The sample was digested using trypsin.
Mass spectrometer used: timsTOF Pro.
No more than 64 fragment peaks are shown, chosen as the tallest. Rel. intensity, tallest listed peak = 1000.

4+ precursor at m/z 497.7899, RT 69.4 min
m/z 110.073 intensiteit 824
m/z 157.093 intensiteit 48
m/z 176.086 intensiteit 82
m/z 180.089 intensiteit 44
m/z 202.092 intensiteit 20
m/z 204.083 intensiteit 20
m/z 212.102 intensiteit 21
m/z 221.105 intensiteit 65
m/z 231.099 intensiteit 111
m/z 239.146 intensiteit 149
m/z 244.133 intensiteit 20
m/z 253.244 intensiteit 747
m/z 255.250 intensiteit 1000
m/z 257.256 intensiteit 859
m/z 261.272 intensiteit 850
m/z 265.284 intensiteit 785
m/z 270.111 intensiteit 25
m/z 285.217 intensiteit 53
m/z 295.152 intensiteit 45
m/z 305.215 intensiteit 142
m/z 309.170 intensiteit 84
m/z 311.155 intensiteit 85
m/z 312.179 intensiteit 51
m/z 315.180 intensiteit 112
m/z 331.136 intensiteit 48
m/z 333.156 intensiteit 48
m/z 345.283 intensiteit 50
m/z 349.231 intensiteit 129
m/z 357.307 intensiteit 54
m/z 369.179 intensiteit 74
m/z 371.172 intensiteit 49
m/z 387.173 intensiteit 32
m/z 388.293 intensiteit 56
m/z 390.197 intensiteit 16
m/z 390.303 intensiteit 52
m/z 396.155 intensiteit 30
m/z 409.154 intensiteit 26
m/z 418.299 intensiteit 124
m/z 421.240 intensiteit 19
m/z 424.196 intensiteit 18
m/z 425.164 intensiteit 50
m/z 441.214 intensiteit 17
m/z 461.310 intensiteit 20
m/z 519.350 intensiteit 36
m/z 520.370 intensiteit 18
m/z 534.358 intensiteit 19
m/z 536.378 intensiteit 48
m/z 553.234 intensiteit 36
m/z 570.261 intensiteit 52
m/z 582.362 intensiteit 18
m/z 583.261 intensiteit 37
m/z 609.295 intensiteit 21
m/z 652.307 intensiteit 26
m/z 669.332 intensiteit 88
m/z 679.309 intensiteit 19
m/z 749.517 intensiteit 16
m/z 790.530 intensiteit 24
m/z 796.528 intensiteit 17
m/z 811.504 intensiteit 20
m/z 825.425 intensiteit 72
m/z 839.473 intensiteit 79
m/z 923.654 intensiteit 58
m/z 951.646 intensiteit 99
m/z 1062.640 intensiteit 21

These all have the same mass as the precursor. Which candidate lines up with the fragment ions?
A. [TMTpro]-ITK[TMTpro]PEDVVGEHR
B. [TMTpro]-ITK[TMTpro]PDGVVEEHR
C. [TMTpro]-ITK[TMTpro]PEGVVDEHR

B
Tally of matched b and y ions: 5 for A, 9 for B and 5 for C.

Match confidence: 0.99
Fragment annotation:
ion	m/z
imm(H)	110.073
int. PDG	270.111
y2-17	295.152
intact tag	305.215
y2	312.179
int. PDGV	369.179
a1	390.303
int. EEH	396.155
b1	418.299
y3-17	424.196
y3	441.214
b2	519.350
y4-17	553.234
y4	570.261
b5(2+)	582.362
y5-17	652.307
y5	669.332
y7	825.425
a3	923.654
b3	951.646